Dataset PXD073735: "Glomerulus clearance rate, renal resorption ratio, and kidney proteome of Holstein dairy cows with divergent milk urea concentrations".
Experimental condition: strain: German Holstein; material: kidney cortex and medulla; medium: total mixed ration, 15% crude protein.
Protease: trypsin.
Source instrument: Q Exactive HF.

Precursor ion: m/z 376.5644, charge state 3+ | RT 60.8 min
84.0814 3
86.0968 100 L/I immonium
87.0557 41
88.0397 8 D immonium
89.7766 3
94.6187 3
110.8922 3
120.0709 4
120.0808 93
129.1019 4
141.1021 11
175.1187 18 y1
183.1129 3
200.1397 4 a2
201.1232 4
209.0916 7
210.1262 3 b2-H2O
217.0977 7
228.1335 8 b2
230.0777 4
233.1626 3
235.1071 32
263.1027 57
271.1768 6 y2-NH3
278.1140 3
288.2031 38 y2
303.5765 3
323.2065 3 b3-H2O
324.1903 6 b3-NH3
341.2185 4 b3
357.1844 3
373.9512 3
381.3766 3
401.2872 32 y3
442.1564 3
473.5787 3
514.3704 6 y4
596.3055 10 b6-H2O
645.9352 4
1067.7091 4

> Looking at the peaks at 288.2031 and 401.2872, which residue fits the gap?
A gap of 113.0841 fits leucine or isoleucine (L/I), residue mass 113.0841.

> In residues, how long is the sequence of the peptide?
10 residues in total.

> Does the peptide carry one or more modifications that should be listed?
No, there is none to report.

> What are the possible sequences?
#1 QVIASDLILR (prob. 0.99)

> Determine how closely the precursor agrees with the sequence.
Expected m/z 376.5643; deviation +0.3 ppm.

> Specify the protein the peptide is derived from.
Low-density lipoprotein receptor-related protein 2 (LRP2, F1N6H1), residues 1634 to 1643.

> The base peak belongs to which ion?
m/z 86.0968 represents L/I immonium, namely the immonium ion of leucine or isoleucine.